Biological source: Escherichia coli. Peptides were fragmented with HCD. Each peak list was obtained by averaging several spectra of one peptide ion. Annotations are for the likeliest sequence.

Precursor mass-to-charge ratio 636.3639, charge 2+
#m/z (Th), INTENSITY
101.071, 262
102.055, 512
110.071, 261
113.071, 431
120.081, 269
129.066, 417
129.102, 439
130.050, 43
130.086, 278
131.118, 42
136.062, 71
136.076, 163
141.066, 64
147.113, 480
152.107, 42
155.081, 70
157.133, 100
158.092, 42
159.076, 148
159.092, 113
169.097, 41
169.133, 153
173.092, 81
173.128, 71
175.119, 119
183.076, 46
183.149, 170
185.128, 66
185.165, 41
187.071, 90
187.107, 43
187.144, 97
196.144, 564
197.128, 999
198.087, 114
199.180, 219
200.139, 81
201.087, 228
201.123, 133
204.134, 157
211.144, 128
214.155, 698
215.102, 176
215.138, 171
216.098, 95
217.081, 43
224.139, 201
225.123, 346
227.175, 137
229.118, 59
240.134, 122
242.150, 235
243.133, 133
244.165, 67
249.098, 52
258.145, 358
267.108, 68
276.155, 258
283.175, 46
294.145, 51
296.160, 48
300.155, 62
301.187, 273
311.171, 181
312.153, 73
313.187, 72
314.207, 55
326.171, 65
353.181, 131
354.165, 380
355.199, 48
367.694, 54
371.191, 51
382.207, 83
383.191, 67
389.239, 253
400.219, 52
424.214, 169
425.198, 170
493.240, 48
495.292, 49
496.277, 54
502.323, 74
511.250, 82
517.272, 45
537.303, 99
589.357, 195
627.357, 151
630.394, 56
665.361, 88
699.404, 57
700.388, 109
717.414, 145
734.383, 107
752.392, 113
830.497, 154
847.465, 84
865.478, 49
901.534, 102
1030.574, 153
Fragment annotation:
214.155 a2
102.055 imm. E
147.113 y1
129.102 y1-H2O
354.165 b3-NH3
258.145 y2-H2O
225.123 b2-NH3
130.086 y1-NH3
101.071 a1
276.155 y2
389.239 y3
242.150 b2
224.139 b2-H2O
589.357 y5
425.198 b4-NH3
830.497 y7
1030.574 y9
627.357 parent-H2O++
717.414 y6
353.181 b3-H2O
752.392 b7-H2O
700.388 y6-NH3
901.534 y8
537.303 b5-H2O
665.361 b6-H2O
502.323 y4
313.187 internal ALQ
699.404 y6-H2O
314.207 internal SII
400.219 internal ALQS
371.191 b3
865.478 b8-H2O
Proposed peptide: QIEALQSIIEK
Certainty: 0.99
PTMs: none | Calculated mass: 1270.7133 Da | Bonds covered: 9 of 10